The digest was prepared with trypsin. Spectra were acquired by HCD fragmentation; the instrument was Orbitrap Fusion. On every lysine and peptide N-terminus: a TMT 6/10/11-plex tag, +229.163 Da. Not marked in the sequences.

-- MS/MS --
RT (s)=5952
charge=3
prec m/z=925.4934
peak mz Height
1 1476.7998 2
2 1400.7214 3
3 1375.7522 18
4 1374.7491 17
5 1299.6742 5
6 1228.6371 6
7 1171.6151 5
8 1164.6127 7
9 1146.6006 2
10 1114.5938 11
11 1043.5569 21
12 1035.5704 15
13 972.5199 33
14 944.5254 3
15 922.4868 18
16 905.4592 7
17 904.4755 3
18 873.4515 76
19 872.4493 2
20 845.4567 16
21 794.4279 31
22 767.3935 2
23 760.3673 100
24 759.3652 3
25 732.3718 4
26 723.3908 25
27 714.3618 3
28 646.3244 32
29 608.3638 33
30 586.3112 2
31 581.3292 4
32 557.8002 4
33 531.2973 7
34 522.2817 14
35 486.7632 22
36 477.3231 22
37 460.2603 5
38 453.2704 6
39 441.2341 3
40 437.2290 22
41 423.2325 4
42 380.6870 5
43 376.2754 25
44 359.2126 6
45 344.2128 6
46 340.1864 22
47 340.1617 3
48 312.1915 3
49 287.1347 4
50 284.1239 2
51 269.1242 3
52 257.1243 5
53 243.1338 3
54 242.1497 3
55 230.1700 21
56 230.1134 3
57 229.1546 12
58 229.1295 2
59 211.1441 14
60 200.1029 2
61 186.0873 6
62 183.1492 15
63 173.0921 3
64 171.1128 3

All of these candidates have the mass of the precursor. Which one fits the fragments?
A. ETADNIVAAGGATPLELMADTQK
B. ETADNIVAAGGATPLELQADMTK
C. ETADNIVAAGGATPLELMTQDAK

It is B, ETADNIVAAGGATPLELQADMTK. Looking at matched b and y ions, we get 18 for A, 22 for B and 18 for C.

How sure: confident
Assignments: y1 = 376.28, y2 = 477.32, y3 = 608.36, y4 = 723.39, y5 = 794.43, y6 = 922.49, y7 = 1035.57, y8 = 1164.61, y10 = 1374.75, b1 = 359.21, b2 = 460.26, b3 = 531.30, b4 = 646.32, b5 = 760.37, b6 = 873.45, b7 = 972.52, b8 = 1043.56, b9 = 1114.59, b10 = 1171.62, b11 = 1228.64, b12 = 1299.67, b13 = 1400.72, y6-H2O = 904.48, y6-NH3 = 905.46, y8-H2O = 1146.60, a5 = 732.37, a6 = 845.46, a7 = 944.53, int. VA = 171.11, int. TA = 173.09, int. PL-CO = 183.15, int. AGG = 186.09, int. QA = 200.10, int. PL = 211.14, int. GAT = 230.11, int. LQ = 242.15, int. LE = 243.13, int. AAGG = 257.12, int. GGAT = 287.13, int. TPL = 312.19, int. PLE = 340.19, int. TPLE = 441.23, int. PLEL = 453.27, int. PLELQ = 581.33, intact tag = 230.17, y10 13C = 1375.75